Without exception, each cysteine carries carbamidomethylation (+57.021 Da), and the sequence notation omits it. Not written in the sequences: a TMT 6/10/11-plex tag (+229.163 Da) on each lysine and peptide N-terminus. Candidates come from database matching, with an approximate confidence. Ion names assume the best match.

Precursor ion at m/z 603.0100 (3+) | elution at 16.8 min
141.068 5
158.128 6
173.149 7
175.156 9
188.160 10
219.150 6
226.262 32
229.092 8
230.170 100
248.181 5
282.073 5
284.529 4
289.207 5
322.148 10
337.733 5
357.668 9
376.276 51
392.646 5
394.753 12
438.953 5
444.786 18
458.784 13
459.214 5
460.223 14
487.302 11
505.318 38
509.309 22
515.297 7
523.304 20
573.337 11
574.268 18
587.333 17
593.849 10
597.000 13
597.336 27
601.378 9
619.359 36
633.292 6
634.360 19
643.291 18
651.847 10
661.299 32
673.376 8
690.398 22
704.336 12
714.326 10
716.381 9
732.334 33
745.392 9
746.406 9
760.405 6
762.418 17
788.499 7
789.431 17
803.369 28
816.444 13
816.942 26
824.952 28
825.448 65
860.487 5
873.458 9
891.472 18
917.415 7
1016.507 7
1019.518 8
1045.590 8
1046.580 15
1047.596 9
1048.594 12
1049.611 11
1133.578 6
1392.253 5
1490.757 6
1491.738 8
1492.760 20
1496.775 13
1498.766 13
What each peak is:
230.170 → whole tag
289.207 → a1+
337.733 → b2++
376.276 → y1+
394.753 → b3++
458.784 → b4++
487.302 → y2-H2O+
505.318 → y2+
523.304 → b5++
587.333 → b6++
597.000 → precursor-H2O+++
597.336 → precursor-NH3+++
634.360 → y3+
716.381 → b8++
745.392 → y4-NH3+
762.418 → y4+
788.499 → b3+
873.458 → y5-H2O+
1019.518 → y6+
Peptide call: SKNQEQEEK
Confidence in the match: very strong, 99%
Chemical formula: C68[13C]12H134N17[15N]3O26; Calculated monoisotopic mass: 1806.0092 Da; Error: -0.6 ppm; Intensity explained: 33%; Bonds covered: 7 of 8; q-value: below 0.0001; Order taken from the database: S1-K2

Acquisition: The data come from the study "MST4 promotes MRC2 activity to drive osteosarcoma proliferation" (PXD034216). Sample source (organism): Homo sapiens. Experimental condition: strain: SaOS-2; material: osteosarcoma cells; tmt mix: MST4 overexpression and empty vector control, three replicates each. The peptides come from proteins digested with trypsin. Acquisition details: instrument Orbitrap Fusion, fragmentation HCD.